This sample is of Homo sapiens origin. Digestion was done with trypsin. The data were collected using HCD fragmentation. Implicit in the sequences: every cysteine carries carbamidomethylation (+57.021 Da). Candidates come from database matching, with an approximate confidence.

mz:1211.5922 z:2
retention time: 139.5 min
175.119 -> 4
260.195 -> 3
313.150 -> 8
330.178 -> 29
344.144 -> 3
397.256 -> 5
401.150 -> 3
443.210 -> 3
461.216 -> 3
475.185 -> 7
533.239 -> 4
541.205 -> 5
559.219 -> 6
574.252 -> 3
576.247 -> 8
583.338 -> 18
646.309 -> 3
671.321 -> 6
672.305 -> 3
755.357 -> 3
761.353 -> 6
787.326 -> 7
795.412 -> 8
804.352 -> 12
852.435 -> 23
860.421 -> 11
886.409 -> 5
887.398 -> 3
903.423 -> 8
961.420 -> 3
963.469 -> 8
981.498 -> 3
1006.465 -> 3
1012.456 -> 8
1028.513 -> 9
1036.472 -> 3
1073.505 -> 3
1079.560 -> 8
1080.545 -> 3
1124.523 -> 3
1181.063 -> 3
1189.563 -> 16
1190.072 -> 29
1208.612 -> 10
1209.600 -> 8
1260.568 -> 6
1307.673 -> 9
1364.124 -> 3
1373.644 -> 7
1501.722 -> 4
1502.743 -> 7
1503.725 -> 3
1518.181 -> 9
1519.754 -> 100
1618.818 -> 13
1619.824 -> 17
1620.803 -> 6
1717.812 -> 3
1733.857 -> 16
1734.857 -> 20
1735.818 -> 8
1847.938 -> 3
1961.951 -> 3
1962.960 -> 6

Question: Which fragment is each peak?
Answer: 260.20: y2 +LK, 397.26: y3 +H, 583.34: y4 +W, 795.41: y6 +PD, 852.44: y7 +G, 1079.56: y9 +VQ, 1208.61: y10 +E, 1307.67: y11 +V, 1519.75: y13 +PD, 1618.82: y14 +V, 1733.86: y15 +D, 1961.95: y17 +DI, 981.50: y17 2+, 330.18: b3 +(carb)-SAK, 461.22: b4 +M, 576.25: b5 +D, 804.35: b7 +ID, 903.42: b8 +V, 672.31: b12 2+, 963.47: y8-NH3, 1501.72: y13-H2O, 1502.74: y13-NH3, 313.15: b3-NH3, 443.21: b4-H2O, 559.22: b5-NH3, 671.32: b6-H2O, 787.33: b7-NH3, 886.41: b8-NH3, 344.14: internal DID, 475.19: internal MDID, 1619.82: y14 13C, 1734.86: y15 13C, 1962.96: y17 13C

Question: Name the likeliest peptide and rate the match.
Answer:
- (carb)-SAKMDIDVPDVEVQGPDWHLK (confidence 0.99)

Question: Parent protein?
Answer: Neuroblast differentiation-associated protein AHNAK (AHNAK, Q09666), residues 856 to 876.